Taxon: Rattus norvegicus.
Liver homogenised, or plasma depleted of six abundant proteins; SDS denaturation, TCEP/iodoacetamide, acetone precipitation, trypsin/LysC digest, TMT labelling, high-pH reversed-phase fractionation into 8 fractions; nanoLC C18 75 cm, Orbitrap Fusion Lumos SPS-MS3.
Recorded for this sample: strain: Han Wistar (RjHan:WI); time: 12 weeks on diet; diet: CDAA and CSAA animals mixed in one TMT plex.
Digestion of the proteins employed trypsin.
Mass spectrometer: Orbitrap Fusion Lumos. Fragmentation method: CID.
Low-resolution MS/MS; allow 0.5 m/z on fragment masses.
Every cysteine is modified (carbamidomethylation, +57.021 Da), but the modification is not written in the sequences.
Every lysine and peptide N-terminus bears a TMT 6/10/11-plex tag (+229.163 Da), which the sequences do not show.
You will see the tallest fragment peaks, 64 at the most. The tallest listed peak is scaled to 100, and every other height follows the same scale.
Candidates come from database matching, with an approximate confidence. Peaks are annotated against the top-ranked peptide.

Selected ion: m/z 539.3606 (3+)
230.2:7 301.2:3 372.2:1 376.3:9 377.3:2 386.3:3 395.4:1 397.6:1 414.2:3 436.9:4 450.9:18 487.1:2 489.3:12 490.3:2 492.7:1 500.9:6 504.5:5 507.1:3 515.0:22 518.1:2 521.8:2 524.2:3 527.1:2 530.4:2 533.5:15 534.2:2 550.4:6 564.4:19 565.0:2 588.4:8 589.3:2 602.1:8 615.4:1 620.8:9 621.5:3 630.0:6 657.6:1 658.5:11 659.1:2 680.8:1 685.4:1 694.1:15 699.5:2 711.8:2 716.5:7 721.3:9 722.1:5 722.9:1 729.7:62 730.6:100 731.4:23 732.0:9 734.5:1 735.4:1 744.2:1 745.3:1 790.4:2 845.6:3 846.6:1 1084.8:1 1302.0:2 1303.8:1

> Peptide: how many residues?
It has 8 residues.

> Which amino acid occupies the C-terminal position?
Lysine, i.e. K.

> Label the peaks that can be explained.
301.2 is b1+ | 376.3 is y1+ | 377.3 is y1+ isotope | 450.9 is b4++ | 489.3 is y2+ | 490.3 is y2+ isotope | 515.0 is b5++ | 533.5 is precursor-H2O+++ | 564.4 is b6++ | 588.4 is y3+ | 589.3 is y3+ isotope | 602.1 is y6++ | 620.8 is b7++ | 658.5 is y7++ | 716.5 is y4+ | 845.6 is y5+ | 846.6 is y5+ isotope

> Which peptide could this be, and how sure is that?
ALKEQVIK (confidence 99%)

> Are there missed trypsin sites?
Cleavage did not occur after K3; the total is 1.

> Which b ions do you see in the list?
b1, b4, b5, b6 and b7.

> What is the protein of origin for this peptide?
S-adenosylmethionine synthase isoform type-1 (Mat1a, P13444), residues 222 to 229.

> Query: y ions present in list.
y1, y2, y3, y4, y5, y6 and y7.